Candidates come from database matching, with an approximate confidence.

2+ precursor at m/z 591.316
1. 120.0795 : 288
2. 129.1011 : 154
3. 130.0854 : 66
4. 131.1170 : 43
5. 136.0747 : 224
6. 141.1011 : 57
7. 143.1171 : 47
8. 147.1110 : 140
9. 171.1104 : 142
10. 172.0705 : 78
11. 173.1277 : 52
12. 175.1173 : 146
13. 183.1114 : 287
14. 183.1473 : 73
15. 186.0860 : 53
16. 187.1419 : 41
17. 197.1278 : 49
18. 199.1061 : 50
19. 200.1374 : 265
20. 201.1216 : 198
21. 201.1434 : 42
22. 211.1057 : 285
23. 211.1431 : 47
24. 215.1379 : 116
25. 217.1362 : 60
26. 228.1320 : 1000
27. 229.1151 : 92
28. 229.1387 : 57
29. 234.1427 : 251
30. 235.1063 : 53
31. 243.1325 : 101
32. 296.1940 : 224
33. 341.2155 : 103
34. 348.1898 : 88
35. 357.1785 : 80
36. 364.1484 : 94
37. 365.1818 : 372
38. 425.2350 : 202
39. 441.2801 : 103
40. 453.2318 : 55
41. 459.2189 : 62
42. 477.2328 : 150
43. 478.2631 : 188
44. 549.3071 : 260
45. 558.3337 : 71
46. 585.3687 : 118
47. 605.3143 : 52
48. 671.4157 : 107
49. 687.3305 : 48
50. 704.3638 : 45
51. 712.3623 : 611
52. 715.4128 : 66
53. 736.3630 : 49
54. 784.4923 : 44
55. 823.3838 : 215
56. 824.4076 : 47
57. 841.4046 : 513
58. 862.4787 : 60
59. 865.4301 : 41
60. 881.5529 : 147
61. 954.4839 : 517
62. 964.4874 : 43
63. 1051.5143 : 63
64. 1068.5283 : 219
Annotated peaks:
| m/z | ion |
|---|---|
| 147.1110 | y1 |
| 234.1427 | y2 |
| 365.1818 | y3 |
| 478.2631 | y4 |
| 712.3623 | y6 |
| 841.4046 | y7 |
| 954.4839 | y8 |
| 1068.5283 | y9 |
| 228.1320 | b2 |
| 341.2155 | b3 |
| 129.1011 | y1-H2O |
| 130.0854 | y1-NH3 |
| 211.1057 | b2-NH3 |
| 453.2318 | b4-NH3 |
| 687.3305 | b6-NH3 |
| 200.1374 | a2 |
| 215.1379 | internal LE-CO |
| 235.1063 | internal YA |
| 243.1325 | internal LE |
| 348.1898 | internal YAI |
| 364.1484 | internal EYA |
| 477.2328 | internal LEYA |
| 136.0747 | immonium Y |
Sequence: LNLEYAIMSK - high, 99%
Elemental formula: C53H88N12O16S | Explained intensity: 58% | Cleavages seen: 8 of 9 | Measured neutral mass: 1180.617 Da

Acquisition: The protease used was trypsin. Instrument: Orbitrap Exploris 480; fragmentation: HCD.